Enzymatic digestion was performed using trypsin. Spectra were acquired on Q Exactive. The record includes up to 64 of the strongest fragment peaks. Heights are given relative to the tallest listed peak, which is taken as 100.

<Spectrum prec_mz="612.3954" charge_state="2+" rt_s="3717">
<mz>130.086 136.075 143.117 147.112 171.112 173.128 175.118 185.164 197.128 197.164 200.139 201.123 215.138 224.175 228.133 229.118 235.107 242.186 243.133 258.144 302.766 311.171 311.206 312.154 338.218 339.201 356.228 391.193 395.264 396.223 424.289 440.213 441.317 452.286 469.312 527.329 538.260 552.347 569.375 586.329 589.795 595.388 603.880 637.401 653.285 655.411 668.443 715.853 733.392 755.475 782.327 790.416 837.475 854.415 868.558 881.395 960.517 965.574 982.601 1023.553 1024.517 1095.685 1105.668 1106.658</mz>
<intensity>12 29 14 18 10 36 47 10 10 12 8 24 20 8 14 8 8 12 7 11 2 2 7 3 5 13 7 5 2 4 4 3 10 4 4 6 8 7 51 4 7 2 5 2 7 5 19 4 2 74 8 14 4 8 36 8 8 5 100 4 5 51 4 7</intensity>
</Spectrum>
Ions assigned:
175.118  y1 +R
569.375  y5
668.443  y6 +V
755.475  y7 +S
868.558  y8 +L
982.601  y9 +N
1095.685  y10 +L
242.186  b2 +KL
356.228  b3 +N
469.312  b4 +L
655.411  b6 +SV
552.347  y5-NH3
965.574  y9-NH3
224.175  b2-H2O
338.218  b3-H2O
339.201  b3-NH3
452.286  b4-NH3
637.401  b6-H2O
441.317  a4
603.880  precursor-NH3^2
173.128  internal-LS-CO
197.128  internal-VP
200.139  internal-LN-CO
201.123  internal-LS
228.133  internal-LN
395.264  internal-VPVV
Likeliest peptide: KLNLSVPVVVR
Assignment confidence: secure, 99%
Modified residues: none
Molecular formula: C56H102N16O14
Calculated monoisotopic mass: 1222.7761 Da
Error: +0.1 ppm
Intensity explained: 65%
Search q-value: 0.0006
Precursor neutral mass: 1222.776 Da